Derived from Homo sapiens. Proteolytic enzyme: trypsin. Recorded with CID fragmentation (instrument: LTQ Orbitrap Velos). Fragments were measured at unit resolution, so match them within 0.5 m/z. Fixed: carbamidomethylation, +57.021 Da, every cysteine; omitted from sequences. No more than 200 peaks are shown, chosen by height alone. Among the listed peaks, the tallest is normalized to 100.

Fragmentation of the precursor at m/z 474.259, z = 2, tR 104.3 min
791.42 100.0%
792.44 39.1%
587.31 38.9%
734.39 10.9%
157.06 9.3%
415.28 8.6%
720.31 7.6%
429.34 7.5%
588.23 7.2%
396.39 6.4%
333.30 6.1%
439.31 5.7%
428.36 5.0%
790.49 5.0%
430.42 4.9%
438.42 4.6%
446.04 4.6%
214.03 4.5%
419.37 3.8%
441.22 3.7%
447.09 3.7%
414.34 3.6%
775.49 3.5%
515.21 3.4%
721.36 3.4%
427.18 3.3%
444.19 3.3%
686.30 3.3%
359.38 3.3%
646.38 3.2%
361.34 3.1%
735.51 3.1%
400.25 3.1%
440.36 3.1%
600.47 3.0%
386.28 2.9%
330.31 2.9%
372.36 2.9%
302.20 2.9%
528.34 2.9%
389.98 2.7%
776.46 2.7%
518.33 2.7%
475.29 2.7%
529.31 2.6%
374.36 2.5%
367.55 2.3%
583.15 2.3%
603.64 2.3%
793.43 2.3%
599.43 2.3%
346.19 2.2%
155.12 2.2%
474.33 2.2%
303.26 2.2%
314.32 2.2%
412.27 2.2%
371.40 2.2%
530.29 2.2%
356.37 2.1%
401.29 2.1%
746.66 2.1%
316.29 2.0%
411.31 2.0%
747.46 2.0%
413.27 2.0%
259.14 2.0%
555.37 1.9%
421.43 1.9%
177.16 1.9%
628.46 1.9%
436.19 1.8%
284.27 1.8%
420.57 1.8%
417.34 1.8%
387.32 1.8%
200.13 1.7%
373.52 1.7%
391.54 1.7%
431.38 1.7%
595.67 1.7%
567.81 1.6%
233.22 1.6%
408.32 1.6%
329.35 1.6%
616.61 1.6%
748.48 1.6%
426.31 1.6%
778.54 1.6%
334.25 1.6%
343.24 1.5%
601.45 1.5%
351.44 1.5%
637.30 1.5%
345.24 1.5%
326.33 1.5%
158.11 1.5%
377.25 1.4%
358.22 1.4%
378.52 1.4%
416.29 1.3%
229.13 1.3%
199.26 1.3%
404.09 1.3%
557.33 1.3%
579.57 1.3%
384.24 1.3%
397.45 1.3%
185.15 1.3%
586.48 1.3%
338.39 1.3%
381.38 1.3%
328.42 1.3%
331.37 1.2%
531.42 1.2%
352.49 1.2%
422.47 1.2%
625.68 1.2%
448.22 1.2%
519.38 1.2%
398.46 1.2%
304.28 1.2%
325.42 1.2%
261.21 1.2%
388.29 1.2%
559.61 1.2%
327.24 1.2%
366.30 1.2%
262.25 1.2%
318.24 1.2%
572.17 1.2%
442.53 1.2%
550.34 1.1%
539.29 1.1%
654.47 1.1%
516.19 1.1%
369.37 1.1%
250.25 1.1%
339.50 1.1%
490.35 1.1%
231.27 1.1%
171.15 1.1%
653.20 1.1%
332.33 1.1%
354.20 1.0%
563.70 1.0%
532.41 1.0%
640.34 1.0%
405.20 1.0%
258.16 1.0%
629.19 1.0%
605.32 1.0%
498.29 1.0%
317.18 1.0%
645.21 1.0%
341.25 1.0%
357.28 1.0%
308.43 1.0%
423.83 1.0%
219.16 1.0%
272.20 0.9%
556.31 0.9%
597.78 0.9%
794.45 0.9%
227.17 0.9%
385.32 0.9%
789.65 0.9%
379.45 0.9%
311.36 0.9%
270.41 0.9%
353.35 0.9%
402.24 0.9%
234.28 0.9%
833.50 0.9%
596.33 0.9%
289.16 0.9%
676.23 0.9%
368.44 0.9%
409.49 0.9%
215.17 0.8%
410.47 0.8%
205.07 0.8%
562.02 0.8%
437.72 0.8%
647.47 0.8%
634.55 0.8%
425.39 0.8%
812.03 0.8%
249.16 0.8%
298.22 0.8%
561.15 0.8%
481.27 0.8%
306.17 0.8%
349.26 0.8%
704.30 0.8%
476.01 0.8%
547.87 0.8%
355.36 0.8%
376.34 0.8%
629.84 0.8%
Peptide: GVGFGDIFK(+8)
ID confidence: high
Modified residues: a heavy SILAC label on K9
Elemental formula: C39[13C]6H66N8[15N]2O12
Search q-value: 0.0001
Protein's organism: Homo sapiens
Observed mass: 946.503 Da
Order taken from the database: G1-V2, G5-D6
Assigned peaks:
155.12,y1
157.06,b2
214.03,b3
302.20,y2
400.25,b5-H2O
415.28,y3
416.29,y3 13C
515.21,b6-H2O
516.19,b6-H2O 13C
587.31,y5
588.23,y5 13C
646.38,b7
647.47,b7 13C
734.39,y6
735.51,y6 13C
791.42,y7
792.44,y7 13C